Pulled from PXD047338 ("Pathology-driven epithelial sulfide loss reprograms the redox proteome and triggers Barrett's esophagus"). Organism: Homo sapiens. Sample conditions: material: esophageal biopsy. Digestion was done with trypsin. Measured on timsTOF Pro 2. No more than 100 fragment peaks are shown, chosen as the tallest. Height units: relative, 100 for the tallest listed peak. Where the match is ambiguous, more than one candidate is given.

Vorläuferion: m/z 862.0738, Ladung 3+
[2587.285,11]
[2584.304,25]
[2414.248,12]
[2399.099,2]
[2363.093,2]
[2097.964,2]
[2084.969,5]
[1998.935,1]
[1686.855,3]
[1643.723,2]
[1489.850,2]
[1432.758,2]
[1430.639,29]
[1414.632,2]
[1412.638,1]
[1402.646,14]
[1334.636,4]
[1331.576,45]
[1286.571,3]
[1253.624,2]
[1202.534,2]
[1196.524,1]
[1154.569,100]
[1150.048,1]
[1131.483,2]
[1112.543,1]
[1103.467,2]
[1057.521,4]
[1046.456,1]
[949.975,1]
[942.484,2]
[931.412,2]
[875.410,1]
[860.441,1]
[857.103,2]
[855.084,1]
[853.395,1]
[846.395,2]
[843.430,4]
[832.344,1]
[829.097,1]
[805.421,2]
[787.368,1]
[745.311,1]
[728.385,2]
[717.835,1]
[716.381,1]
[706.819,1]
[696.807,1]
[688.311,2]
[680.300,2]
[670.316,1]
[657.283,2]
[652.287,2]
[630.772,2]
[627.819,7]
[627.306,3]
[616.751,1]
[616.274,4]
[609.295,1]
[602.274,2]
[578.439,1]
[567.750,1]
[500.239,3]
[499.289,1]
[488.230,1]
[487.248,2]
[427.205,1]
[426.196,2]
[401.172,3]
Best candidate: ADVDVSGPKM[Oxidation]DAEVPDVNIEGPDAK, highly likely
Monoisotopic mass: 2583.2010 Da | Error: -0.6 ppm | Bonds covered: 11 of 24 | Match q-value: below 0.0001 | Species: Homo sapiens | Measured neutral mass: 2583.200 Da | Stretches of unproven order: A1-V3, S6-D11, N18-E20, G21-K25
What each peak is:
401.172: b4
426.196: internal PDVN
487.248: y5
500.239: b5
657.283: b13-H2O(2+)
706.819: b14-H2O(2+)
843.430: y8
942.484: y9
1057.521: y10
1131.483: b11
1150.048: y22(2+)
1154.569: y11
1202.534: b12
1253.624: y12
1331.576: b13
1402.646: a14
1412.638: b14-H2O
1430.639: b14
2084.969: y20
2097.964: b20